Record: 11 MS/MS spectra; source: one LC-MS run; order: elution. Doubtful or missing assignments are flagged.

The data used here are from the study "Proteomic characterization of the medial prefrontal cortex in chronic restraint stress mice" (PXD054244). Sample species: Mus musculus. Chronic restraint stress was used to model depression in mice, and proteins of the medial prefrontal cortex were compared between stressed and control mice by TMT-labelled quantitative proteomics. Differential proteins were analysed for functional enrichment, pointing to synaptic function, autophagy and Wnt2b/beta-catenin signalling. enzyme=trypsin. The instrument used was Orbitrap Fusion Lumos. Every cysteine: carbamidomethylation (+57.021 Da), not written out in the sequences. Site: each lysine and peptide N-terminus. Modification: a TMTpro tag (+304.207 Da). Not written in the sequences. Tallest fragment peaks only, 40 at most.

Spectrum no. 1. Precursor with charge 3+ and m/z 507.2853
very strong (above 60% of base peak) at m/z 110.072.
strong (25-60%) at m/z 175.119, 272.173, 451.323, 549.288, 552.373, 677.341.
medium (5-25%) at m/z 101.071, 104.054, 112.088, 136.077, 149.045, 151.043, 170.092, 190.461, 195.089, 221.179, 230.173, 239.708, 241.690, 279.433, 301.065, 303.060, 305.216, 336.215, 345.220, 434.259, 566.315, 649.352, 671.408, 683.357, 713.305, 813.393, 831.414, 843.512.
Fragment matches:
y1	451.32
y2	552.37
y3²⁺	345.22
y5	843.51
b1	434.26
b2	549.29
b3	677.34
b5	831.41
y3-H2O²⁺	336.22
a3	649.35
int(GH)	195.09
imm Q	101.07
imm H	110.07
cleaved tag	305.22
Suggested sequence: EDQPGHTK (99%)
Neutral mass: 1518.834 Da
Stretches of unproven order: P4-G5

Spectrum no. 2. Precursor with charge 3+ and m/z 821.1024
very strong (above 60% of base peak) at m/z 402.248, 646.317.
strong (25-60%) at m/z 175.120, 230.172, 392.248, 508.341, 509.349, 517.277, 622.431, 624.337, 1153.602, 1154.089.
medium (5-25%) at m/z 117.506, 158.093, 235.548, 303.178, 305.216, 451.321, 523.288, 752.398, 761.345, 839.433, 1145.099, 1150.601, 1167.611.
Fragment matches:
y1	175.12
y2	303.18
y3	402.25
y4	517.28
y5	646.32
y6	761.35
b1	392.25
b2	523.29
b3	624.34
b4	752.40
b5	839.43
b8	1167.61
y1-NH3	158.09
cleaved tag	305.22
Suggested sequence: SMTQSNTLTKDEDVQR (99%)
Protein's organism: Mus musculus
Neutral mass: 2460.285 Da
Stretches of unproven order: N6-L8, T9-K10

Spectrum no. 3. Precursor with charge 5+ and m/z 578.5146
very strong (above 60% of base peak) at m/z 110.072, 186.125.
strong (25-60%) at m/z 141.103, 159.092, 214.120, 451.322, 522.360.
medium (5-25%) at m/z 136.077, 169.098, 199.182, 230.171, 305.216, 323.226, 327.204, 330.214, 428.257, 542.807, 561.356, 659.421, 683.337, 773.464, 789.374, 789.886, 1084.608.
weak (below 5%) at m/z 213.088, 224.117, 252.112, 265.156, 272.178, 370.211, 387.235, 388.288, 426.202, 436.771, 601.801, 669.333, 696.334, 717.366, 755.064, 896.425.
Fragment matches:
y1	451.32
y2	522.36
y3	659.42
y3²⁺	330.21
y4	773.46
y4²⁺	387.24
y5²⁺	436.77
y7	1084.61
y7²⁺	542.81
y5-NH3²⁺	428.26
int(VN-CO)	186.13
int(PD)	213.09
int(VN)	214.12
int(NH-CO)	224.12
int(NH)	252.11
int(PDVN)	426.20
imm H	110.07
imm Y	136.08
imm W	159.09
cleaved tag	305.22
Suggested sequence: NVIIWGNHSSTQYPDVNHAK (90%)
Protein's organism: Mus musculus
Neutral mass: 2887.537 Da
Stretches of unproven order: N1-Y13, P14-D15

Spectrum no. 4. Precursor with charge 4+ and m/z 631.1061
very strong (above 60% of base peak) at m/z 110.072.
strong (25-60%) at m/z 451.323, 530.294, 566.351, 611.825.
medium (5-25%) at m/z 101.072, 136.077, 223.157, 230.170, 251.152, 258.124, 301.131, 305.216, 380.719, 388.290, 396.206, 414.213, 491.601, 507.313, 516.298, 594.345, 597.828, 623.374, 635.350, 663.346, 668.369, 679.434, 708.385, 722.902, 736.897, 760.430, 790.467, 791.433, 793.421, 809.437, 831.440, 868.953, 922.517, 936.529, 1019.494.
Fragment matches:
y1	451.32
y2	566.35
y3	679.43
y5	936.53
b2	507.31
b3	594.35
b4	708.39
b5	809.44
b6	922.52
b7²⁺	530.29
b8²⁺	611.83
b9²⁺	668.37
b10²⁺	736.90
b10³⁺	491.60
y4-NH3	790.47
b5-H2O	791.43
int(LH-CO)	223.16
int(LH)	251.15
int(HY)	301.13
int(LHY)	414.21
imm Q	101.07
imm H	110.07
imm Y	136.08
cleaved tag	305.22
Suggested sequence: TTSNTLHYIHIEQLDK (99%)
Protein's organism: Mus musculus
Neutral mass: 2520.395 Da
Stretches of unproven order: T1-T2, E12-Q13
Probable co-eluting peptide: DGWPAMGIHGDK [z=3] - y3 623.37, b3 663.35, y4 760.43, b5 831.44, b7 1019.49

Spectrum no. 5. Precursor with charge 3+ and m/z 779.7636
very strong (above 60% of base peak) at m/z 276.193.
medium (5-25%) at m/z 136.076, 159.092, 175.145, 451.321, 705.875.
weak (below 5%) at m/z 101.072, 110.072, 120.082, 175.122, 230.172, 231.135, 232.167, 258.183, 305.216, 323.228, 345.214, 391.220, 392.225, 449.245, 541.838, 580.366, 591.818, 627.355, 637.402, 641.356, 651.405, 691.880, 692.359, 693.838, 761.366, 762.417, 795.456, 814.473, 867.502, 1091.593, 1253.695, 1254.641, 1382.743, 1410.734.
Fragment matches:
y1	451.32
y2	580.37
y3	651.41
y4	814.47
b8²⁺	591.82
b9²⁺	641.36
b10	1410.73
b10²⁺	705.88
b11²⁺	762.42
b4-NH3	795.46
a10	1382.74
imm F	120.08
imm Y	136.08
cleaved tag	305.22
Suggested sequence: RFGFPEGSVELYAEK (99%)
Protein's organism: Mus musculus
Neutral mass: 2336.269 Da
Stretches of unproven order: R1-S8

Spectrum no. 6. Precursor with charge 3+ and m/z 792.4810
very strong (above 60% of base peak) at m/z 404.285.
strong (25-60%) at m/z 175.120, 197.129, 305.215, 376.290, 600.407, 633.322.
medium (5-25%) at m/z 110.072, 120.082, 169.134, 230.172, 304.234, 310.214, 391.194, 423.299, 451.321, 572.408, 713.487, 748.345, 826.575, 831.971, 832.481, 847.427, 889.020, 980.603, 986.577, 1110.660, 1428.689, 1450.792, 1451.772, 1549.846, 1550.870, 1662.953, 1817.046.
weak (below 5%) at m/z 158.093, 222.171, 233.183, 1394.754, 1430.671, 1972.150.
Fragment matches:
y1	175.12
y3	391.19
y5	633.32
y6	748.35
y7	847.43
y10	1450.79
y11	1549.85
y12	1662.95
y12²⁺	831.97
y15	1972.15
y15²⁺	986.58
b1	404.29
b3	600.41
b4	713.49
b5	826.58
y1-NH3	158.09
a1	376.29
a3	572.41
int(PV-CO)	169.13
int(PV)	197.13
int(PVI)	310.21
int(PVIL)	423.30
cleaved tag	305.22
Suggested sequence: VPVILVGNKVDLESER (99%)
Protein's organism: Mus musculus
Neutral mass: 2374.421 Da
Stretches of unproven order: P2-V3, G7-K9, L12-E13, S14-E15

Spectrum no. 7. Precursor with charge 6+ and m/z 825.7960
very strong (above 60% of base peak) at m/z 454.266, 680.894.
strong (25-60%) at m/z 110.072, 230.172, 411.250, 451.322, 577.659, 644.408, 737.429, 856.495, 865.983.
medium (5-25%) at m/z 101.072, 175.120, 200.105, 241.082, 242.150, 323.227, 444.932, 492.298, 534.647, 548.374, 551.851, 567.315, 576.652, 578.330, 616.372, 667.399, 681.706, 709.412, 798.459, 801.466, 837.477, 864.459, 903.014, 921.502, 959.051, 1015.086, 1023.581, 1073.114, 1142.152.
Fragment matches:
y1	175.12
y6	644.41
y8	856.50
y11³⁺	492.30
y15²⁺	959.05
b4²⁺	551.85
b5²⁺	616.37
b5³⁺	411.25
b6²⁺	680.89
b6³⁺	454.27
b7²⁺	737.43
b8²⁺	801.47
b8³⁺	534.65
b9²⁺	865.98
b9³⁺	577.66
b12³⁺	681.71
int(QA)	200.11
int(IQ)	242.15
imm Q	101.07
imm H	110.07
Suggested sequence: KLHDEEIQELQAQIQEQHVQIDVDVSKPDLTAALR (90%)
Protein's organism: Mus musculus
Neutral mass: 4948.732 Da
Stretches of unproven order: K1-D4, L10-A12, Q13-Q20, I21-D24, V25-K27, P28-D29, L30-L34

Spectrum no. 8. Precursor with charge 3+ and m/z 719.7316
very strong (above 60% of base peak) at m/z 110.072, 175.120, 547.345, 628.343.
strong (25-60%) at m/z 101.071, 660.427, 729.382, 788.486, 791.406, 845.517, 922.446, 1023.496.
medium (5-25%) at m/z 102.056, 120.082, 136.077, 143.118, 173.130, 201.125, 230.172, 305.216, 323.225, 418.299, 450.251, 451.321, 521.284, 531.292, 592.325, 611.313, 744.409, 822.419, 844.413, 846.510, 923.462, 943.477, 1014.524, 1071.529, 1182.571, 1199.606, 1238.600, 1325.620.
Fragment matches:
y1	175.12
y4	450.25
y5	521.28
y6	592.33
y7	729.38
y8	844.41
y9	943.48
y10	1014.52
y11	1071.53
y12	1199.61
b1	418.30
b2	547.35
b3	660.43
b4	788.49
b5	845.52
y12-NH3	1182.57
imm Q	101.07
imm E	102.06
imm H	110.07
imm F	120.08
cleaved tag	305.22
Suggested sequence: LELQGIQGAVDHAAAFGR (99%)
Protein's organism: Mus musculus
Neutral mass: 2156.173 Da
Stretches of unproven order: A15-G17

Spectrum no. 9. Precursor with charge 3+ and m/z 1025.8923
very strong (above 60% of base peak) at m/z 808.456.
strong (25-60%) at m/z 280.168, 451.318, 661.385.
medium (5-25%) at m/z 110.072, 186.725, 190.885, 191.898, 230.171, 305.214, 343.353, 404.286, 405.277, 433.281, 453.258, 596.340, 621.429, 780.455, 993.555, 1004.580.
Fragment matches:
y1	451.32
y3	621.43
b1	404.29
b4	661.39
b5	808.46
b7	1004.58
imm H	110.07
cleaved tag	305.21
Suggested sequence: VEGAFPVTM(ox)LPGDGVGPELMHAVK (65%); VEGAFPVTMLPGDGVGPELM(ox)HAVK (25%)
Protein's organism: Mus musculus
Neutral mass: 3074.655 Da

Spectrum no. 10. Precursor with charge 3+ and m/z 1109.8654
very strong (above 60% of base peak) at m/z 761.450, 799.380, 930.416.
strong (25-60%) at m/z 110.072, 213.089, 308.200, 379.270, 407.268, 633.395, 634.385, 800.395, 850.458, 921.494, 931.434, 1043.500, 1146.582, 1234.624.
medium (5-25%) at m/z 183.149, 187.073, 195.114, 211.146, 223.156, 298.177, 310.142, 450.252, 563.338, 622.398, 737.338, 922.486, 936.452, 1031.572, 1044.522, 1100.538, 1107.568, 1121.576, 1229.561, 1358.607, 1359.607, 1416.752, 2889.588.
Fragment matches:
y7	850.46
y8	921.49
y9	1107.57
b4	799.38
b5	930.42
b6	1043.50
b7	1100.54
b8	1229.56
b9	1358.61
int(PPD)	310.14
imm H	110.07
b9+i	1359.61
Suggested sequence: SYEDMIGEEVPPDQYYWAPLAQHER (90%)
Neutral mass: 3326.574 Da
Stretches of unproven order: S1-D4, V10-Y16, P19-R25

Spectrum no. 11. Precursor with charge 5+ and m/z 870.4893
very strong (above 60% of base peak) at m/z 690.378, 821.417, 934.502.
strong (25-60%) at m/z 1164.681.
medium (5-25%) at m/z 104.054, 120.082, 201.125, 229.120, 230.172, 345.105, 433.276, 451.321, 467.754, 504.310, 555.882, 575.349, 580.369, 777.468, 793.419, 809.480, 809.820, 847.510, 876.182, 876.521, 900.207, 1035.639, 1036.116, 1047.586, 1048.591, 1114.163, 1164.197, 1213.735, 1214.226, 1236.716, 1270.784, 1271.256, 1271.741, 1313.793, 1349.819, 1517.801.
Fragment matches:
y1	451.32
y4²⁺	555.88
y15²⁺	1164.20
y16²⁺	1213.74
y16³⁺	809.48
y18²⁺	1313.79
y18³⁺	876.18
b1	433.28
b2	504.31
b3	575.35
b4	690.38
b5	821.42
b6	934.50
b7	1047.59
a5	793.42
int(SI)	201.13
int(LD)	229.12
int(DDN)	345.11
imm M	104.05
imm F	120.08
y16³⁺+i	809.82
y18³⁺+i	876.52
b7+i	1048.59
y16²⁺+i	1214.23
Suggested sequence: QAADMILLDDNFASIVTGVEEGRLIFDNLKK (90%)
Neutral mass: 4347.410 Da
Stretches of unproven order: L8-A13, S14-I15, T17-D27, N28-K30